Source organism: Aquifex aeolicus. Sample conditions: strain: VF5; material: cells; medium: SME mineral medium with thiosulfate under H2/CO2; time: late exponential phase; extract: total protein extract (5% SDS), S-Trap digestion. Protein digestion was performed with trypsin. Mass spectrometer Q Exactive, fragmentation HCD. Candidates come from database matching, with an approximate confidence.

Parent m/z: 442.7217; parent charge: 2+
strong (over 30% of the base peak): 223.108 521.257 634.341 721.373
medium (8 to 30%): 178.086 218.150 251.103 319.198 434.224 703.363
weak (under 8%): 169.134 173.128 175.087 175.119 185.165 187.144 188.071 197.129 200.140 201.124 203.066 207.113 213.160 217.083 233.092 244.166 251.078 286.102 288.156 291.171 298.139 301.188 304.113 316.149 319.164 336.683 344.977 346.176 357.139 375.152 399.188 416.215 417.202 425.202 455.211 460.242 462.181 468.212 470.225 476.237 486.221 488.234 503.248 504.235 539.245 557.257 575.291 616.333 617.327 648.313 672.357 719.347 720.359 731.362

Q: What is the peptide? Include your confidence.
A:
#1 YSISDTAK: almost certain

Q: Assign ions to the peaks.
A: 200.140 -> y2-H2O, 201.124 -> y2-NH3, 203.066 -> internal SD, 217.083 -> internal DT, 218.150 -> y2, 223.108 -> a2, 233.092 -> b2-H2O, 251.103 -> b2, 286.102 -> internal SDT-H2O, 288.156 -> internal SIS, 298.139 -> internal ISD-H2O, 301.188 -> y3-H2O, 304.113 -> internal SDT, 316.149 -> internal ISD, 319.198 -> y3, 346.176 -> b3-H2O, 375.152 -> internal SDTA, 416.215 -> y4-H2O, 417.202 -> y4-NH3, 434.224 -> y4, 503.248 -> y5-H2O, 504.235 -> y5-NH3, 521.257 -> y5, 616.333 -> y6-H2O, 634.341 -> y6, 703.363 -> y7-H2O, 721.373 -> y7

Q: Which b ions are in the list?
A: b2.